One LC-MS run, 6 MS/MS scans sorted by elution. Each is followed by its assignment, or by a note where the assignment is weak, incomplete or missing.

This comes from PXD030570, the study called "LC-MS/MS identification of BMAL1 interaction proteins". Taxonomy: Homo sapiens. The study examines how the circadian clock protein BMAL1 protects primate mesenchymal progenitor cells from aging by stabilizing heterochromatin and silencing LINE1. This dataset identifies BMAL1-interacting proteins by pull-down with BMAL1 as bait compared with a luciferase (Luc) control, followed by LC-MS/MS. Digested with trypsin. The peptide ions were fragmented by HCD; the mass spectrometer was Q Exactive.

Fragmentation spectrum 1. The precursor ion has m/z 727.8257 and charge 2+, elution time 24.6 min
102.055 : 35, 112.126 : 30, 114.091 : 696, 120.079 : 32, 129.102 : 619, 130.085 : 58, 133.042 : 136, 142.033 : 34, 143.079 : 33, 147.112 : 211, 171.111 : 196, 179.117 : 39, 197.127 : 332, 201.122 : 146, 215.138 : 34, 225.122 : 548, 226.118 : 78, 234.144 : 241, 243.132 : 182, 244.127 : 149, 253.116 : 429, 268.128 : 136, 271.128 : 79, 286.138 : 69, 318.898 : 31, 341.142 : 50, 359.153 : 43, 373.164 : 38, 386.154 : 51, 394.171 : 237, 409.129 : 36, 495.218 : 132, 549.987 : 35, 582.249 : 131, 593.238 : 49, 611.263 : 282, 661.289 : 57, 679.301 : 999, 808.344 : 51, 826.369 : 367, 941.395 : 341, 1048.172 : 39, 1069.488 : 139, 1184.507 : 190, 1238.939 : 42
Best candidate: (+42.01)-VEDKDFPSTC(+57.02)SK
Estimated probability: 0.90
Not ruled out: none
Modified residues: acetylation on the N-terminus and carbamidomethylation on C10 | Calculated monoisotopic mass: 1453.6395 Da | Share of listed intensity explained: 73% | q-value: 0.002
Fragment matches: {"immonium E": 102.06, "a1": 114.09, "immonium F": 120.08, "y1-18": 129.10, "y1-17": 130.09, "immonium C(cam)": 133.04, "y1": 147.11, "y2": 234.14, "a2": 243.13, "int DK": 244.13, "b2-18": 253.12, "int PST-18": 268.13, "b2": 271.13, "int PST": 286.14, "int DKD": 359.15, "b3": 386.15, "y3": 394.17, "y4": 495.22, "y5": 582.25, "y6-18": 661.29, "y6": 679.30, "y7": 826.37, "y8": 941.40, "y9": 1069.49, "y10": 1184.51}

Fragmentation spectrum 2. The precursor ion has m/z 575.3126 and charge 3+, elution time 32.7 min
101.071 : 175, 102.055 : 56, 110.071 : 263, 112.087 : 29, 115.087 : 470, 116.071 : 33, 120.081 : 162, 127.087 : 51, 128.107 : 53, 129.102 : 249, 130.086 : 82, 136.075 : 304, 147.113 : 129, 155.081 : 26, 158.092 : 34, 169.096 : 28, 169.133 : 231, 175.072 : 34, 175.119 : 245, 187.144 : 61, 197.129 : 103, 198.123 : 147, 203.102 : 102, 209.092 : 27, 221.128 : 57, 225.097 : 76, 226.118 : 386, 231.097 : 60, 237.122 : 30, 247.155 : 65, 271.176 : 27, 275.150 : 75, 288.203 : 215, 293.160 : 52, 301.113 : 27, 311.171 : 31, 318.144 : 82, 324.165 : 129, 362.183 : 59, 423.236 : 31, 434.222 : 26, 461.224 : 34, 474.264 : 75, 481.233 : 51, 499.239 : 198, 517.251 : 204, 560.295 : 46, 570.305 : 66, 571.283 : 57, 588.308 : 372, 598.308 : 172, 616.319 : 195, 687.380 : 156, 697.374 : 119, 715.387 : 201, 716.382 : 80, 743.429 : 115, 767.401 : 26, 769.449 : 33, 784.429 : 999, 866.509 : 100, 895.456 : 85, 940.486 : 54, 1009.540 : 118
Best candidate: (+42.01)-LHSHVVPQPVNGEIR
Estimated probability: 0.90
Not ruled out: none
Modified residues: acetylation on the N-terminus | Calculated monoisotopic mass: 1722.9166 Da | Share of listed intensity explained: 69% | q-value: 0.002
Fragment matches: {"immonium Q": 101.07, "immonium E": 102.06, "immonium H": 110.07, "immonium R-17": 112.09, "a1": 128.11, "y1-17": 158.09, "int VP-28": 169.13, "y1": 175.12, "int VP": 197.13, "int PQ-28": 198.12, "int HS": 225.10, "int PQ": 226.12, "y2-17": 271.18, "b2-18": 275.15, "y2": 288.20, "b2": 293.16, "int NGE": 301.11, "int PVN": 311.17, "int SHV": 324.17, "b3-18": 362.18, "int SHVV": 423.24, "int HSHV": 461.22, "y4": 474.26, "b4-18": 499.24, "b4": 517.25, "b10-17^2": 560.30, "y5-17": 571.28, "y5": 588.31, "b5-18": 598.31, "b5": 616.32, "y6": 687.38, "b6-18": 697.37, "b6": 715.39, "y13^2": 716.38, "y7-17": 767.40, "y7": 784.43, "y8-17": 895.46, "y9": 1009.54}

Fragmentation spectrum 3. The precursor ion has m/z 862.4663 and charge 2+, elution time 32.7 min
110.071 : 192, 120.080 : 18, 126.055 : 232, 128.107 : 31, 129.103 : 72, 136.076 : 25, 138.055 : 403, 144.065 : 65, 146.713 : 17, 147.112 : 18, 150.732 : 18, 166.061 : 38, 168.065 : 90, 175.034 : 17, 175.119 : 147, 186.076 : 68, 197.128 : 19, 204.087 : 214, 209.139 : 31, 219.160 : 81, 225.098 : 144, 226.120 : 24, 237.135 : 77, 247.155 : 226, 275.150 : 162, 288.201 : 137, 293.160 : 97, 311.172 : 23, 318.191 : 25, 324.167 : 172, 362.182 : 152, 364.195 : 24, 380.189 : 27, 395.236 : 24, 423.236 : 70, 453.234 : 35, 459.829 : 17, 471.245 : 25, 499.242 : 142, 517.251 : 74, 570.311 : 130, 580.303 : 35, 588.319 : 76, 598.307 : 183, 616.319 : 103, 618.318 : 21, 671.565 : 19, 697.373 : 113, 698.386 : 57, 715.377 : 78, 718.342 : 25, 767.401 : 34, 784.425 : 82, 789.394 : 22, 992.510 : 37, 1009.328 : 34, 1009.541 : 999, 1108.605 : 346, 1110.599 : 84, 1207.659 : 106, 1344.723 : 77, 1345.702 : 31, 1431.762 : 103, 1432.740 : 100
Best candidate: (+42.01)-LHSHVVPQPVNGEIR
Estimated probability: 0.80
Not ruled out: none
Fragment matches: {"immonium H": 110.07, "a1": 128.11, "y1": 175.12, "int VP": 197.13, "int HV-28": 209.14, "int HS": 225.10, "int PQ": 226.12, "int HV": 237.14, "b2-18": 275.15, "y2": 288.20, "b2": 293.16, "int PVN": 311.17, "int SHV": 324.17, "b3-18": 362.18, "b3": 380.19, "b4-18": 499.24, "b4": 517.25, "y5-18": 570.31, "y5": 588.32, "b5-18": 598.31, "b5": 616.32, "b6-18": 697.37, "b6": 715.38, "y7-17": 767.40, "y7": 784.43, "y9-17": 992.51, "y9": 1009.54, "y10": 1108.61, "y11": 1207.66, "y12": 1344.72, "y13": 1431.76}

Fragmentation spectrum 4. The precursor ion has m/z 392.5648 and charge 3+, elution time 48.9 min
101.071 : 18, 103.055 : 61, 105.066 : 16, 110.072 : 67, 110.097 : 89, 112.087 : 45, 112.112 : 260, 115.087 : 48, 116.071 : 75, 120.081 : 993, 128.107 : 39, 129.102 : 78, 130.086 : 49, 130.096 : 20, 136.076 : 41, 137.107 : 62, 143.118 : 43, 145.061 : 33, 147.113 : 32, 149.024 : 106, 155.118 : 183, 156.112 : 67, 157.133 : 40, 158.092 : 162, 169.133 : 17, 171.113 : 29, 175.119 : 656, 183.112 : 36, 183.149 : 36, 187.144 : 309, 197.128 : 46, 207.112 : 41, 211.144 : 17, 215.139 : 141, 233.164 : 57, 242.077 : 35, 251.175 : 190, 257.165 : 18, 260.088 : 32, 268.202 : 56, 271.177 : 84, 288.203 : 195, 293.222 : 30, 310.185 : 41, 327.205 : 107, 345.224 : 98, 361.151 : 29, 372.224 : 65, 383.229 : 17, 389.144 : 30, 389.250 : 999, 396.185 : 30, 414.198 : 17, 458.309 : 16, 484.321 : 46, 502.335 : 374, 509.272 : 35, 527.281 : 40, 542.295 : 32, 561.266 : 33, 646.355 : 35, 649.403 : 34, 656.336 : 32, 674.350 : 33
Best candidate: (+26.02)-IKDGSFITLR
Estimated probability: 0.85
Not ruled out: none
Modified residues: an acetaldehyde adduct on the N-terminus | Calculated monoisotopic mass: 1174.6710 Da | Share of listed intensity explained: 73% | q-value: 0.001
Fragment matches: {"immonium R-17": 112.09, "a1": 112.11, "immonium F": 120.08, "int GS": 145.06, "y1-17": 158.09, "y1": 175.12, "b3-18^2": 183.11, "int IT-28": 187.14, "int IT-18": 197.13, "int IT": 215.14, "int DGS-18": 242.08, "b2-17": 251.18, "int DGS": 260.09, "b2": 268.20, "y2-17": 271.18, "y2": 288.20, "y3-17": 372.22, "b3": 383.23, "y3": 389.25, "y4-18": 484.32, "y4": 502.34, "b5-18": 509.27, "b5": 527.28, "a6": 646.36, "y5": 649.40, "b6-18": 656.34, "b6": 674.35}

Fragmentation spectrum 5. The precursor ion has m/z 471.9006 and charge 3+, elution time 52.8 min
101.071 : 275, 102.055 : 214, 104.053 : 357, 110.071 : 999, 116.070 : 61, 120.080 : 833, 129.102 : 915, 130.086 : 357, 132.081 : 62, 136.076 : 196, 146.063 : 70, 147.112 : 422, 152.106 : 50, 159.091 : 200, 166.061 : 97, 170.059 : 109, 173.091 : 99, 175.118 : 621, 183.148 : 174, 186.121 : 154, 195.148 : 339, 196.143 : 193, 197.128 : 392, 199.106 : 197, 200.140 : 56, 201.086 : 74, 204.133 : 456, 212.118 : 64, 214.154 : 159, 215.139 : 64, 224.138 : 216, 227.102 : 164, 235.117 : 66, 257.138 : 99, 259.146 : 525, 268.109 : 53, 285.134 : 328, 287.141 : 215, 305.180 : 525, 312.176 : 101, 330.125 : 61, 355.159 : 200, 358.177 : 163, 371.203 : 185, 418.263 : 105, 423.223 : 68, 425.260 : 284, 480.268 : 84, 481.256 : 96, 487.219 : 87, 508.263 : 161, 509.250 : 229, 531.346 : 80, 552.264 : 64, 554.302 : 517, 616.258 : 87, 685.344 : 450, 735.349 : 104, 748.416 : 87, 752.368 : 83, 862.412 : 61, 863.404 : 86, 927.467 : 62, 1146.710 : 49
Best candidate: (+26.02)-M(+15.99)IAEEIMEIHR
Estimated probability: 0.80
Not ruled out: none
Fragment matches: {"immonium E": 102.06, "immonium M": 104.05, "immonium H": 110.07, "a1": 146.06, "y1": 175.12, "a2": 259.15, "b2": 287.14, "y2": 312.18, "int AEE": 330.13, "b3": 358.18, "b4-64": 423.22, "y3": 425.26, "b4": 487.22, "b5-64": 552.26, "y4": 554.30, "b5": 616.26, "y5": 685.34, "y7": 927.47}

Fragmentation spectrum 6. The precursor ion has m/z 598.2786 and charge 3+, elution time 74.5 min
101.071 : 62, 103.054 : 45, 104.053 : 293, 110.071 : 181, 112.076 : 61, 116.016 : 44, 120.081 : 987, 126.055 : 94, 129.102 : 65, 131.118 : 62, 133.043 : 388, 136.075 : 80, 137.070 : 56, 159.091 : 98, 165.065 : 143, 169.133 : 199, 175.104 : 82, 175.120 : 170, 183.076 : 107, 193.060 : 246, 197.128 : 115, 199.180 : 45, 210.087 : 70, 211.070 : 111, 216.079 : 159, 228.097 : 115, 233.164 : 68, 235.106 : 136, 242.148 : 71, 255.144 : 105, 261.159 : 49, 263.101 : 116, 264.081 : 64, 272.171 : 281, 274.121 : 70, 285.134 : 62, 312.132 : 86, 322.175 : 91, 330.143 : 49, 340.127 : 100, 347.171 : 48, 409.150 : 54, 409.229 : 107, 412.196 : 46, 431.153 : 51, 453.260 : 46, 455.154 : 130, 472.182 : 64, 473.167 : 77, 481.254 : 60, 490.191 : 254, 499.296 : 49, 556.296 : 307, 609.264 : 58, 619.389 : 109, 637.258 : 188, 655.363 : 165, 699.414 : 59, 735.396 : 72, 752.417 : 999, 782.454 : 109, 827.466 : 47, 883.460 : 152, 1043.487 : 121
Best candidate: (+42.01)-QGFDFLC(+57.02)MPVFHPR
Estimated probability: 0.85
Not ruled out: none
Modified residues: acetylation on the N-terminus and carbamidomethylation on C7 | Calculated monoisotopic mass: 1791.8225 Da | Share of listed intensity explained: 71% | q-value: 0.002
Fragment matches: {"immonium Q": 101.07, "immonium M": 104.05, "immonium H": 110.07, "immonium F": 120.08, "immonium C(cam)": 133.04, "int PV-28": 169.13, "y1": 175.12, "int PV": 197.13, "b2-18": 210.09, "b2-17": 211.07, "b2": 228.10, "int FL-28": 233.16, "int FD-28": 235.11, "y2-17": 255.14, "int FL": 261.16, "int FD": 263.10, "y2": 272.17, "int LC(+57.02)": 274.12, "int FH": 285.13, "a3": 347.17, "y3": 409.23, "b4-18": 472.18, "b4-17": 473.17, "int PVFH": 481.25, "b4": 490.19, "y4": 556.30, "a5": 609.26, "b5": 637.26, "y5": 655.36, "y6-17": 735.40, "y6": 752.42, "y7": 883.46, "y8": 1043.49}